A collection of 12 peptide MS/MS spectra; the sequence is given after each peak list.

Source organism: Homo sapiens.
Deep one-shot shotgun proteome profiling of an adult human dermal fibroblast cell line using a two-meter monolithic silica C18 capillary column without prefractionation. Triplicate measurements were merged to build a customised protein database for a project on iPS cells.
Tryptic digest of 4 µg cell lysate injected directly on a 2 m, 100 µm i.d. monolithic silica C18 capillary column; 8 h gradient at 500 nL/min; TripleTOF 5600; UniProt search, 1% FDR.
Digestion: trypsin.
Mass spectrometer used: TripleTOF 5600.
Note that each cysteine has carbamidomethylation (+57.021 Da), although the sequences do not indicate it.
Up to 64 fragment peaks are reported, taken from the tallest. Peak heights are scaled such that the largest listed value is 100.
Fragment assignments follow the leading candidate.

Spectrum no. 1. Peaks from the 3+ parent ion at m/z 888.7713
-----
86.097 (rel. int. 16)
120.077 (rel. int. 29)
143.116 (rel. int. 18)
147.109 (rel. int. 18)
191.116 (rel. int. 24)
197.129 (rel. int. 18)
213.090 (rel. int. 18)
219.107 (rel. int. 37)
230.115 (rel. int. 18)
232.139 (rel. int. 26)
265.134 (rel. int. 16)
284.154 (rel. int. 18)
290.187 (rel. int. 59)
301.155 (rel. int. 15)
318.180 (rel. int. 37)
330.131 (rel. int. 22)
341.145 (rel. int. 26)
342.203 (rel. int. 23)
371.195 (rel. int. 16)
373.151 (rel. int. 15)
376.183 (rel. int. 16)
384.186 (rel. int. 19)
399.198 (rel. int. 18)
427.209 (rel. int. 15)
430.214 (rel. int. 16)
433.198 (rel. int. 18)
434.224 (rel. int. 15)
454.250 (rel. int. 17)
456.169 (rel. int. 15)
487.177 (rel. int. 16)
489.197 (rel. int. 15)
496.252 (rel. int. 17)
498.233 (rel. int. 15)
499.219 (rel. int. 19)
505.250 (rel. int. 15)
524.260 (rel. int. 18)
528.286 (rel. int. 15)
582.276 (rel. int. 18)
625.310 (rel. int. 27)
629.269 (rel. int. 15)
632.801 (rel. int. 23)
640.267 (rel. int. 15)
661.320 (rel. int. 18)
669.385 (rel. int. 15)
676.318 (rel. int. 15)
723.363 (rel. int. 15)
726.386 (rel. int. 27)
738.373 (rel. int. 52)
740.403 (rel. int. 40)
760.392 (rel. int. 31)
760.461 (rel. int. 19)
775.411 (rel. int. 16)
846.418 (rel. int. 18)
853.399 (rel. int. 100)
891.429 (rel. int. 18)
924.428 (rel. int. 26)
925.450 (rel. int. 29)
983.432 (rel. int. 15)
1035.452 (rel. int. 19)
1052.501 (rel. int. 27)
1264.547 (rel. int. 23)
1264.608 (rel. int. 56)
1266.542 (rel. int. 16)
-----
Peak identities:
- 86.10: immonium L/I
- 191.12: a2
- 232.14: y2
- 290.19: a3
- 318.18: b3
- 330.13: DVD internal
- 341.15: PDQ internal
- 342.20: DLL internal
- 427.21: y7++
- 456.17: DPDQ internal
- 632.80: y11++
- 738.37: y6
- 760.39: b7
- 853.40: y7
- 924.43: y8
- 1052.50: y9
Suggested sequence: AFVDVDLLLGEIDPDQADITYEGR [very likely, 90%]
Molecular formula: C118H182N28O42
Mass error: -1.7 ppm
Explained intensity: 36%
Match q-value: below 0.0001

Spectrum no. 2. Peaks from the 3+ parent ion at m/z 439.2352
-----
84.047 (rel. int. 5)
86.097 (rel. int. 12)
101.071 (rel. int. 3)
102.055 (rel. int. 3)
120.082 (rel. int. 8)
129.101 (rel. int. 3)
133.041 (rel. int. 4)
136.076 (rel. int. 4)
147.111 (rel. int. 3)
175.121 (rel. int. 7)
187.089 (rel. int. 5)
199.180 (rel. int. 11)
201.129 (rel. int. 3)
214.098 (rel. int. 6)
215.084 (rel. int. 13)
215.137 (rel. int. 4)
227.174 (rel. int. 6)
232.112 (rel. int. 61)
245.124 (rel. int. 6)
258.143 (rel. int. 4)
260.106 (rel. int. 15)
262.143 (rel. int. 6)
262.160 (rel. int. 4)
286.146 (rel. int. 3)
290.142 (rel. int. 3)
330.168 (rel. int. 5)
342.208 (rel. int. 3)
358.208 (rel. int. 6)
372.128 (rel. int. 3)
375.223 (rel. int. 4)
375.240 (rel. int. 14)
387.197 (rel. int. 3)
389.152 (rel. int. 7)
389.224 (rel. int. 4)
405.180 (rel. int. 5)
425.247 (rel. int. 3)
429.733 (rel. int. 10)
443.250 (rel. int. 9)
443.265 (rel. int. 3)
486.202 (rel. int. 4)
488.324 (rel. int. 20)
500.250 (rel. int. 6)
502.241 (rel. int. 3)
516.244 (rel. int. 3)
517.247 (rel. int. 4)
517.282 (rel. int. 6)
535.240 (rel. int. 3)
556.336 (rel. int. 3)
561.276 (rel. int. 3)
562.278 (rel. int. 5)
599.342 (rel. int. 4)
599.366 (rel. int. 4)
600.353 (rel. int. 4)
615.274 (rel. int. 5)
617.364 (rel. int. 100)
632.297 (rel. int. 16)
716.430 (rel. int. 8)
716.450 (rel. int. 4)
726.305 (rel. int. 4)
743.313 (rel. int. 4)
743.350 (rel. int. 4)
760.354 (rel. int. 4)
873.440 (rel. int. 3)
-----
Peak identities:
- 86.10: immonium L/I
- 101.07: immonium Q
- 129.10: y1-H2O
- 147.11: y1
- 199.18: a2
- 227.17: b2
- 258.14: y2-NH3
- 425.25: b4-H2O
- 443.25: b4
- 500.25: y4-NH3
- 517.28: y4
- 556.34: b5
- 615.27: y5-NH3
- 632.30: y5
- 760.35: y6
- 873.44: y7
Suggested sequence: LITDLQDQNQK [near certain, 99%]
Molecular formula: C55H94N16O21
Mass error: +4.4 ppm
Explained intensity: 19%
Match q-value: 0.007

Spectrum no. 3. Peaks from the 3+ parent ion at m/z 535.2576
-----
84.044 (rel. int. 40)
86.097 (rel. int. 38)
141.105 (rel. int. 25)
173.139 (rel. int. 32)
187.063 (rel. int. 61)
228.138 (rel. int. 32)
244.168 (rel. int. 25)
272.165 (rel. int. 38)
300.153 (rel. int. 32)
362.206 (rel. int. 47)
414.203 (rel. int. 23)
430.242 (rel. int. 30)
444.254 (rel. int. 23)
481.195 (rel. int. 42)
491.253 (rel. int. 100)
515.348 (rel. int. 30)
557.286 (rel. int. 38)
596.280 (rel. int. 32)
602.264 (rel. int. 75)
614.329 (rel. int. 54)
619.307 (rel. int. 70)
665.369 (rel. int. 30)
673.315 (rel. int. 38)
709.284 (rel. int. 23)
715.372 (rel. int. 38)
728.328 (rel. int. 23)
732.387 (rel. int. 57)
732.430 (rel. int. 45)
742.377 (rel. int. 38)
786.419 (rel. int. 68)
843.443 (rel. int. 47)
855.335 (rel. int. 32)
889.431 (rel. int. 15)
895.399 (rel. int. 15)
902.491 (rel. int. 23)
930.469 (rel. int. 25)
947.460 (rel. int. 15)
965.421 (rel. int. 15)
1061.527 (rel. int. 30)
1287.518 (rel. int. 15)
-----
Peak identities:
- 84.04: immonium E-H2O
- 86.10: immonium L/I
- 272.17: a3
- 300.15: b3
- 362.21: y3
- 414.20: b4
- 491.25: y4
- 619.31: y5
- 715.37: y6-NH3
- 732.39: y6
- 855.34: b8-NH3
- 930.47: y8-NH3
- 1061.53: y9
Suggested sequence: DALNENSQLQESQK [near certain, 99%]
Molecular formula: C64H106N20O28
Mass error: +1.5 ppm
Explained intensity: 39%
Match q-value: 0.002

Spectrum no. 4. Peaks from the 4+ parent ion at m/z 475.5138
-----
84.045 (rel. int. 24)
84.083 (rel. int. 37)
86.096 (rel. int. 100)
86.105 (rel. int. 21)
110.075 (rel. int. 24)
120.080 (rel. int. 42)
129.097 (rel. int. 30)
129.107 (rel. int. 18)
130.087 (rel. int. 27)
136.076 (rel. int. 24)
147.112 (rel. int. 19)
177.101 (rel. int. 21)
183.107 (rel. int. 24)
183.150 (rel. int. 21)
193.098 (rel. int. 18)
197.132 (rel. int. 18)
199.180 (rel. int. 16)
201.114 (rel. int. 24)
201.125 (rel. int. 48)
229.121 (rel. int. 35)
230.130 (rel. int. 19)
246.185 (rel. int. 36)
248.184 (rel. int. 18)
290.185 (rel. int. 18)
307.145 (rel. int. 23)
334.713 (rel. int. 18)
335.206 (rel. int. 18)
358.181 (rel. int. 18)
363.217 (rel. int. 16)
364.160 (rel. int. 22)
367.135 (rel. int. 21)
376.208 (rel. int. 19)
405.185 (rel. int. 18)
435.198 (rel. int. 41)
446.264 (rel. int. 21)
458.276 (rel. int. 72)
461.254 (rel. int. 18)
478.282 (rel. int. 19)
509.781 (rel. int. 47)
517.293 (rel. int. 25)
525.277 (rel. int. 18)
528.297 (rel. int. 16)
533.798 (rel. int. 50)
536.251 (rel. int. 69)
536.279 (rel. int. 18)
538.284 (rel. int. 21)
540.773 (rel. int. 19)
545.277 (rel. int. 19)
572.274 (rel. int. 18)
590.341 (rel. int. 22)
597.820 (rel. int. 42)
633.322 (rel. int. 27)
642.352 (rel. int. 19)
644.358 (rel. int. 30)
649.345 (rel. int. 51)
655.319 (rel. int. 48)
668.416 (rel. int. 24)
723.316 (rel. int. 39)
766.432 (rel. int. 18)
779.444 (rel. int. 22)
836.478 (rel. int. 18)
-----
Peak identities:
- 84.05: immonium E-H2O
- 86.10: immonium L/I
- 130.09: y1-NH3
- 147.11: y1
- 307.15: y2
- 364.16: y3
- 435.20: y4
- 461.25: b9-NH3++
- 525.28: b10-NH3++
- 533.80: b10++
- 536.25: y5
- 590.34: b11++
- 649.35: y6
Suggested sequence: KGDVKPLAEQIAITAGCK [very likely, 90%]
Molecular formula: C82H143N23O26S
Mass error: -1.8 ppm
Explained intensity: 28%
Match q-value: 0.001

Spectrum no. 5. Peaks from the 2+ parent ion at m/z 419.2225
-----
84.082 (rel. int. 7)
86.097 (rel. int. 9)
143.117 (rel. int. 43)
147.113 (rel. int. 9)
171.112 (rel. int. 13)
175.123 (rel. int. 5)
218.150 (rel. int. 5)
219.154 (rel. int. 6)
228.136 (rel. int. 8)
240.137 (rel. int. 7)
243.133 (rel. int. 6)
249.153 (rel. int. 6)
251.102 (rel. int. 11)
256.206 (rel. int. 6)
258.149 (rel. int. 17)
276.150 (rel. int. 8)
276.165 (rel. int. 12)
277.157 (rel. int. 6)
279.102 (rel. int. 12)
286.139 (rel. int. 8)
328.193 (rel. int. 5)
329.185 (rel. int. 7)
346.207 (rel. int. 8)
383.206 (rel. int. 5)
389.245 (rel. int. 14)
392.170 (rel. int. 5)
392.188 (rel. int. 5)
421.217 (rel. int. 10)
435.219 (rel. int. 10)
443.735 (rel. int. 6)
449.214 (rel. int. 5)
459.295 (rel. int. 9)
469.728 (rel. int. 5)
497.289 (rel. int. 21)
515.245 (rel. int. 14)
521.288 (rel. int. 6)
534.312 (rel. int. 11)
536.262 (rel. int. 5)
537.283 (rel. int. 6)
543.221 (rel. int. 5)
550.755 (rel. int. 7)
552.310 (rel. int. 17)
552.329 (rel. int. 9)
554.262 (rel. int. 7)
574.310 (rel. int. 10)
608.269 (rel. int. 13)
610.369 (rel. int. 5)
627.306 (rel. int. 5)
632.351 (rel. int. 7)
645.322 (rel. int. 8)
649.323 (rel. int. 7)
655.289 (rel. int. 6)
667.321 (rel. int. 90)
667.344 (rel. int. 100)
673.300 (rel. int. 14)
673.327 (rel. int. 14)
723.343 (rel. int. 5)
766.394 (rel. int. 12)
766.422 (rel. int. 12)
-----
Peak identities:
- 84.08: immonium K-NH3
- 86.10: immonium L/I
- 143.12: a2
- 147.11: y1
- 171.11: b2
- 258.15: a3
- 276.15: y2
- 286.14: b3
- 389.25: y3
- 552.31: y4
- 649.32: y5-H2O
- 667.32: y5
- 673.33: b6-H2O
- 766.39: y6
Suggested sequence: AVDYIEK [near certain, 99%]
Molecular formula: C38H60N8O13
Mass error: +2.9 ppm
Explained intensity: 38%
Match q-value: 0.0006

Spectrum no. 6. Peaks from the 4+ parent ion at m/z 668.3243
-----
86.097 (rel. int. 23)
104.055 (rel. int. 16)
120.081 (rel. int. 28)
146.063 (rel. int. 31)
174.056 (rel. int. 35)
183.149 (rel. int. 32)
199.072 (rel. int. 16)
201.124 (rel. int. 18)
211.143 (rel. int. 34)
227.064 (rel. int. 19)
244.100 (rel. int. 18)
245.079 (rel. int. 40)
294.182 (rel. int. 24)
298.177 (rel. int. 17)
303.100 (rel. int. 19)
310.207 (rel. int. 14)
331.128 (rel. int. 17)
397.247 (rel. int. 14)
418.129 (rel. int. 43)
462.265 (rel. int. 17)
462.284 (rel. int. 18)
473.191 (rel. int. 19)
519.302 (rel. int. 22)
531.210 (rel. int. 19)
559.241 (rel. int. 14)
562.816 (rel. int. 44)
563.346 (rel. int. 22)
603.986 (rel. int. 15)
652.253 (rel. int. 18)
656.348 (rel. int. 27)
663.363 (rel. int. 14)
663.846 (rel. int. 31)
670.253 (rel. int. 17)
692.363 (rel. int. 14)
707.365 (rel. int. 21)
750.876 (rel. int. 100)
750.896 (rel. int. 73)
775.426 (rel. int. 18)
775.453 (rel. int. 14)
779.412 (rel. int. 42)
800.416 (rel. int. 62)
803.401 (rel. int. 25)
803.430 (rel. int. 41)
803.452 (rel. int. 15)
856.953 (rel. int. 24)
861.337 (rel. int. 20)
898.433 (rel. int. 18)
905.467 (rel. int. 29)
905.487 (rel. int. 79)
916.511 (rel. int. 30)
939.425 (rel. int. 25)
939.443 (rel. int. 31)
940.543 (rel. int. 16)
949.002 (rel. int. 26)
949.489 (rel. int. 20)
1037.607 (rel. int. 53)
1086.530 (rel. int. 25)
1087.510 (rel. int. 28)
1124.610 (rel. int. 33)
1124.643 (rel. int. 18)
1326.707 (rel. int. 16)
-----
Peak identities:
- 86.10: immonium L/I
- 104.06: immonium M
- 120.08: immonium F
- 146.06: a1
- 174.06: b1
- 183.15: PL-CO internal
- 211.14: PL internal
- 245.08: ED internal
- 294.18: y2
- 298.18: SPL internal
- 303.10: b2
- 331.13: DQS internal
- 397.25: SPLV internal
- 418.13: b3
- 462.27: y4
- 473.19: EDLD internal
- 519.30: y9++
- 531.21: b4
- 562.82: y10++
- 603.99: y17+++
- 663.85: y12++
- 707.37: y13++
- 750.88: y14++
- 800.42: y15++
- 856.95: y16++
- 861.34: b7
- 905.49: y17++
- 940.54: y8
- 949.00: y18++
- 1037.61: y9
- 1124.61: y10
Suggested sequence: (ac)-MEDLDQSPLVSSSDSPPRPQPAFK [near certain, 99%]
Molecular formula: C115H180N30O41S
Mass error: +1.4 ppm
Explained intensity: 58%
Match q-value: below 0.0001

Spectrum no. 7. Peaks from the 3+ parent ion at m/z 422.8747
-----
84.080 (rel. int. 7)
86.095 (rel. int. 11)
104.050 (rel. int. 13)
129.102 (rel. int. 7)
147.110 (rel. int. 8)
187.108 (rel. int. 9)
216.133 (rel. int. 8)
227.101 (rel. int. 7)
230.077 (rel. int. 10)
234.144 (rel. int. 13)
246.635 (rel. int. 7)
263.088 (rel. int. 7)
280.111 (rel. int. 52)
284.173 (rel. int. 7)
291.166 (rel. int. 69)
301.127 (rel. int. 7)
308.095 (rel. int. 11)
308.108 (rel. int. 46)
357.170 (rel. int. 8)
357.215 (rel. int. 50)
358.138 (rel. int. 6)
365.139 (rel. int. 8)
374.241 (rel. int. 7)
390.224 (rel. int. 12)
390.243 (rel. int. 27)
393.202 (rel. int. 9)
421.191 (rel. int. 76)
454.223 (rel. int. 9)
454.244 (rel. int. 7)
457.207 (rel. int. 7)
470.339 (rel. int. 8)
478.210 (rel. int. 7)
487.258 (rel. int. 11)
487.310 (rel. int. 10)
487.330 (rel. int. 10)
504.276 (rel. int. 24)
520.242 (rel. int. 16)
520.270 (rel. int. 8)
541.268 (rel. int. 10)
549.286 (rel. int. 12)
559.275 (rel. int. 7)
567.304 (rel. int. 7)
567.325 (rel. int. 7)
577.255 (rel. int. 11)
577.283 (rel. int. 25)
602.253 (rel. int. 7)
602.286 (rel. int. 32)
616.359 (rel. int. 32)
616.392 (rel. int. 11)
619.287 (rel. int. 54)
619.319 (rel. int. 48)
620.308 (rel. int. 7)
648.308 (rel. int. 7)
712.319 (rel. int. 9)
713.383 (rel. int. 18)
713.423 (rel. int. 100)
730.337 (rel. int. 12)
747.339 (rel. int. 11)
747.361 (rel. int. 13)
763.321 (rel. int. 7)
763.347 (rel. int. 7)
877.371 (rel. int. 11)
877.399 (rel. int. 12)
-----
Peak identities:
- 84.08: immonium K-NH3
- 86.10: immonium L/I
- 129.10: y1-H2O
- 147.11: y1
- 187.11: y4-NH3++
- 216.13: y2-H2O
- 230.08: DN internal
- 234.14: y2
- 280.11: a2
- 291.17: y3
- 308.11: b2
- 358.14: GADN internal
- 393.20: a3
- 421.19: b3
- 487.26: y5-NH3
- 504.28: y5
- 549.29: a5
- 559.28: b5-H2O
- 577.28: b5
- 602.29: y6-NH3
- 648.31: b6
- 730.34: y8-NH3
- 747.36: y8
- 763.35: b7
- 877.40: b8
Suggested sequence: CFIVGADNVGSK [near certain, 99%]
Molecular formula: C54H87N15O18S
Mass error: -4.1 ppm
Explained intensity: 45%
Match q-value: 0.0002

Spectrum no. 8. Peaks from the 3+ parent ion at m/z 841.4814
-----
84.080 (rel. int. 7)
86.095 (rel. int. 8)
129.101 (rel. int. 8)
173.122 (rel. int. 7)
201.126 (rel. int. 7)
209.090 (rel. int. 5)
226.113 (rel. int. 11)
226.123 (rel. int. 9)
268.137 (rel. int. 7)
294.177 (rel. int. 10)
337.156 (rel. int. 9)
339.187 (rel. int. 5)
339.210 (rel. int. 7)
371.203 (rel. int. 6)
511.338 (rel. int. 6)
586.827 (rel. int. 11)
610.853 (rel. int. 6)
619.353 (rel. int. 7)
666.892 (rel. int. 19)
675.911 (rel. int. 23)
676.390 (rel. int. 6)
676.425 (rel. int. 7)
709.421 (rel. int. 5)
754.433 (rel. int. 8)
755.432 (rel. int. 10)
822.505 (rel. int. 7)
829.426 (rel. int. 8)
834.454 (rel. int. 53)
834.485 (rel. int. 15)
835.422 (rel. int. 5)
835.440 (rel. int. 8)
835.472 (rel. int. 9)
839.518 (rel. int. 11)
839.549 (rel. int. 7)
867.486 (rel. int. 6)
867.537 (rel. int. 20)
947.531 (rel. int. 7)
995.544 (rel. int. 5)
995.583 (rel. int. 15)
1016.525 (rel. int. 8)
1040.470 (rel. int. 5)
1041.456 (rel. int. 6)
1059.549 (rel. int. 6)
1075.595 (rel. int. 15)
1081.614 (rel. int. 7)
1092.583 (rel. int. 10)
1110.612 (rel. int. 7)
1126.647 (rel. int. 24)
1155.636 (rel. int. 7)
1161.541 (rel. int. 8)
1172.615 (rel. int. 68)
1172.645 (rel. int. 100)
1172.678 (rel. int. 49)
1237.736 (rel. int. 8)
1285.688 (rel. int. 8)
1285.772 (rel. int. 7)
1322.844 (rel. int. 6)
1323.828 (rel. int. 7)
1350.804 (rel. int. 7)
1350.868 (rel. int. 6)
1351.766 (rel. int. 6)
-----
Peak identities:
- 84.08: immonium K-NH3
- 86.10: immonium L/I
- 268.14: b2-NH3
- 371.20: QNK internal
- 511.34: b4
- 586.83: y10++
- 610.85: b10-NH3++
- 619.35: b10++
- 666.89: b11-H2O++
- 675.91: b11++
- 754.43: b6
- 755.43: y13-H2O++
- 834.45: y7
- 835.47: p-H2O+++
- 947.53: y8
- 995.58: b8
- 1075.60: y9
- 1092.58: b9-NH3
- 1155.64: y10-NH3
- 1172.65: y10
- 1237.74: b10
- 1350.80: b11
Suggested sequence: QRLLGWIQNKLPQLPITNFSR [very likely, 90%]
Molecular formula: C116H188N34O29
Mass error: -2.3 ppm
Explained intensity: 45%
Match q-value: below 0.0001

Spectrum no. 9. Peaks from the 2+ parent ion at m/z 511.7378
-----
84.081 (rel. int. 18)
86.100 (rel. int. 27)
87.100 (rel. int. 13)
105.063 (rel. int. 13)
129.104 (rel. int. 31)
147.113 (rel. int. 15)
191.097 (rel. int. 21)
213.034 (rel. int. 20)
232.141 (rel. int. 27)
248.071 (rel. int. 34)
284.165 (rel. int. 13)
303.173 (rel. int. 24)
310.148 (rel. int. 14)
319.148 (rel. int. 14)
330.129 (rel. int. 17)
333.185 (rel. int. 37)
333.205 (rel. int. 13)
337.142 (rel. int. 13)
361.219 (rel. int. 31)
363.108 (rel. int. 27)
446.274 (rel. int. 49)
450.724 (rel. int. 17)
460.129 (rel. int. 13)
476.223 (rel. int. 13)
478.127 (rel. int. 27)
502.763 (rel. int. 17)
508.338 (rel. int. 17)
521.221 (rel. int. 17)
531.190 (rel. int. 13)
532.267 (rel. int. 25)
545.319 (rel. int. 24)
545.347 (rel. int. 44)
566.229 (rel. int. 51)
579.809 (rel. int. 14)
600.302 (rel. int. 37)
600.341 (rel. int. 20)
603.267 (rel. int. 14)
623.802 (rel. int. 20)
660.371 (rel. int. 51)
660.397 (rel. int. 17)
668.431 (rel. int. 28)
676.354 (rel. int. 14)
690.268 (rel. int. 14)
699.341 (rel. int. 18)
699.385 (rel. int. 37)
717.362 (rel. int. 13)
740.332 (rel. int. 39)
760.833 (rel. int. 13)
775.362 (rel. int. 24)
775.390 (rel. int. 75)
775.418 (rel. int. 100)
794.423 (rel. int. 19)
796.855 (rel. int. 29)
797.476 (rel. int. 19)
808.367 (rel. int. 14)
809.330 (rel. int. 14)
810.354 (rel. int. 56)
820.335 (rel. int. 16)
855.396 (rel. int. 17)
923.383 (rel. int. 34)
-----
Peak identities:
- 232.14: y2
- 248.07: b2
- 330.13: DDV internal
- 333.19: y3
- 446.27: y4
- 478.13: b4
- 545.35: y5
- 660.37: y6
- 690.27: b6
- 775.39: y7
Suggested sequence: SCDDVITGR [very likely, 90%]
Molecular formula: C39H67N13O17S
Mass error: +10.9 ppm
Explained intensity: 25%
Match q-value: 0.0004

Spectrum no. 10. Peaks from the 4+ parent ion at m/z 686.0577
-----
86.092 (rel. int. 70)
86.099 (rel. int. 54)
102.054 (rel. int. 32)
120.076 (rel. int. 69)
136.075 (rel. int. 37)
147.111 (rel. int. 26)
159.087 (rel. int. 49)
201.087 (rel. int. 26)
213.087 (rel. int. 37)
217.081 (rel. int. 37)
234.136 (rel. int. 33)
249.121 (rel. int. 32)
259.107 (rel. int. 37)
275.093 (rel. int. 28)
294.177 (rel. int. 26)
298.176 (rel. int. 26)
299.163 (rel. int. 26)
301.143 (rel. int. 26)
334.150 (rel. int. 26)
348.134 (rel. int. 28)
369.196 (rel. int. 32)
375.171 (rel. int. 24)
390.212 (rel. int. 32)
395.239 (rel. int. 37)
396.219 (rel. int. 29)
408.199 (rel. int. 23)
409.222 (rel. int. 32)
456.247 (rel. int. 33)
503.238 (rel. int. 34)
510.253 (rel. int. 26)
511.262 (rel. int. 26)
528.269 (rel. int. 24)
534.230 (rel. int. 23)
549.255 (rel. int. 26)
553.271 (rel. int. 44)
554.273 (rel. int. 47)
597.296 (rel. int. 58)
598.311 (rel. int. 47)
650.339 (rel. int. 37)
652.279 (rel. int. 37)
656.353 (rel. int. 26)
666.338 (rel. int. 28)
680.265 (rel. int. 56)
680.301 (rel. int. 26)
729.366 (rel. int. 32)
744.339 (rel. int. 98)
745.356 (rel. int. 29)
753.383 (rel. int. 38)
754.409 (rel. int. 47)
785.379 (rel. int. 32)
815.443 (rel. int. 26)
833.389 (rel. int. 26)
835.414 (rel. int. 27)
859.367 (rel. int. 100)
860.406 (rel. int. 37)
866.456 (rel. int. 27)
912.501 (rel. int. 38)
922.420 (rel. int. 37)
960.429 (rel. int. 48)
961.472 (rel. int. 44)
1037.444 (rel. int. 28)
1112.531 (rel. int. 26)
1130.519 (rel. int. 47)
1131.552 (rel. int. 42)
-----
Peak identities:
- 86.10: immonium L/I
- 102.05: immonium E
- 136.08: immonium Y
- 147.11: y1
- 294.18: y2
- 510.25: y4
- 597.30: y5
- 680.27: b5
- 744.34: y6
- 859.37: y7
- 960.43: y8
- 1112.53: y10-H2O
- 1130.52: y10
Suggested sequence: IYNCELENVAEFEGLTDFSDTFK [very likely, 90%]
Molecular formula: C122H177N27O43S
Mass error: -7.2 ppm
Explained intensity: 27%
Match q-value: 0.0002

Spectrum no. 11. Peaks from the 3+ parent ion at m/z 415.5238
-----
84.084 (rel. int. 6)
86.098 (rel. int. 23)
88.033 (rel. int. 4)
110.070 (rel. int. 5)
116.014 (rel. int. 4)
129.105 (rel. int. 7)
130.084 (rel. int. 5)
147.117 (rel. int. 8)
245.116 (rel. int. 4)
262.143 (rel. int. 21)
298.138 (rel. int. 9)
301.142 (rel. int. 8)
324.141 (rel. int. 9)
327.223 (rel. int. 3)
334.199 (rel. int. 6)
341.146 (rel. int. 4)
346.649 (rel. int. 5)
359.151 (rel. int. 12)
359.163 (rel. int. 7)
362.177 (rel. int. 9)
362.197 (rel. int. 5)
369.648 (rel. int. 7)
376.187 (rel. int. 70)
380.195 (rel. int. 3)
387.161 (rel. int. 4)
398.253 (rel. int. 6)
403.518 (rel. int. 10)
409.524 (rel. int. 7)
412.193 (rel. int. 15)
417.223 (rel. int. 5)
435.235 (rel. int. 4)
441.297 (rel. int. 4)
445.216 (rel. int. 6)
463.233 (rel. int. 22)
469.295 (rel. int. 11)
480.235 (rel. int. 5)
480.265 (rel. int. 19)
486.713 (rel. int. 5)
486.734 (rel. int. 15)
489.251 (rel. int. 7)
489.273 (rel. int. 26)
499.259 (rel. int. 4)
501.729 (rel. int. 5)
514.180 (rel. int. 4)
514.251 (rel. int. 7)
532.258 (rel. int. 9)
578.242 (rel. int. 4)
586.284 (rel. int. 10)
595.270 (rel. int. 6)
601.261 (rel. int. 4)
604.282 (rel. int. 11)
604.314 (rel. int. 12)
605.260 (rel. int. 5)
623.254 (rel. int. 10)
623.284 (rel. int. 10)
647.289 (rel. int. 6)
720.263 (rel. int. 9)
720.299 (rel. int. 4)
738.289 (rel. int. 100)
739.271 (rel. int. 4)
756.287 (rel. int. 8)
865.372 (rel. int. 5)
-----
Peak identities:
- 86.10: immonium L/I
- 110.07: immonium H
- 130.08: y1-NH3
- 147.12: y1
- 245.12: y2-NH3
- 262.14: y2
- 359.15: y3-NH3
- 362.18: b3-H2O
- 369.65: b6-H2O++
- 376.19: y3
- 380.20: b3
- 409.52: p-H2O+++
- 463.23: b4-H2O
- 489.27: y4
- 501.73: y8++
- 586.28: y5-H2O
- 604.28: y5
- 623.25: b5-H2O
- 738.29: b6-H2O
- 756.29: b6
- 865.37: y7
Suggested sequence: ELHTCDINDK [near certain, 99%]
Molecular formula: C50H81N15O20S
Mass error: -0.6 ppm
Explained intensity: 57%
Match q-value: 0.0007

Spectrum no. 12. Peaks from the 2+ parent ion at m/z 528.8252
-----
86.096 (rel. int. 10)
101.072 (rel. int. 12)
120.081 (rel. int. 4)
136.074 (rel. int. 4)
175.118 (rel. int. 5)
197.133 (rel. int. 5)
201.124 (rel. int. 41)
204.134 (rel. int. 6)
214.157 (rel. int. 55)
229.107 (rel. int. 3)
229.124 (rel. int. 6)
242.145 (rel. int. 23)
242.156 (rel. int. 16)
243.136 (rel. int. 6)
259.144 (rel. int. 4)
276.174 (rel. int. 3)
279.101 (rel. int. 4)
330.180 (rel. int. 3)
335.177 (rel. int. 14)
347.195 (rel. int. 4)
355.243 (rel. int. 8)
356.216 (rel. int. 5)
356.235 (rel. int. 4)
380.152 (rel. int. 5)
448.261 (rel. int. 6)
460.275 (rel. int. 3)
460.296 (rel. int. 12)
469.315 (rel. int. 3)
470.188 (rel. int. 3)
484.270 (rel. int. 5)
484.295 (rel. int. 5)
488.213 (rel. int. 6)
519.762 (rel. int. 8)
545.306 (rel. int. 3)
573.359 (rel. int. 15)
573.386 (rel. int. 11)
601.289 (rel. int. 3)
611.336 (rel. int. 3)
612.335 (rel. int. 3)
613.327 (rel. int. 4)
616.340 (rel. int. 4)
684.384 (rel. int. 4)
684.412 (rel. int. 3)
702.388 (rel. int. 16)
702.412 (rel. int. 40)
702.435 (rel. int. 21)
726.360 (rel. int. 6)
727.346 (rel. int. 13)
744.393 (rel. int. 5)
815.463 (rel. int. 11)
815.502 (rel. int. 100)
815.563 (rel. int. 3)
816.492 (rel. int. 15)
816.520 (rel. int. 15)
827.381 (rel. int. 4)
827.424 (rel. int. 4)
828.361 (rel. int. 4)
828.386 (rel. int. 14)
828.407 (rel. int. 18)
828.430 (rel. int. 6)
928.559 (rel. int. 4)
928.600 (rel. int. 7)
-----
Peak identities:
- 86.10: immonium L/I
- 101.07: immonium Q
- 175.12: y1
- 355.24: y3-H2O
- 356.24: y3-NH3
- 469.32: b4
- 484.30: y4-NH3
- 684.38: y6-H2O
- 684.41: b6
- 702.39: y6
- 815.46: y7
- 928.56: y8
Suggested sequence: KLLNSQVVR [very likely, 90%]
Molecular formula: C46H85N15O13
Mass error: -8.8 ppm
Explained intensity: 13%
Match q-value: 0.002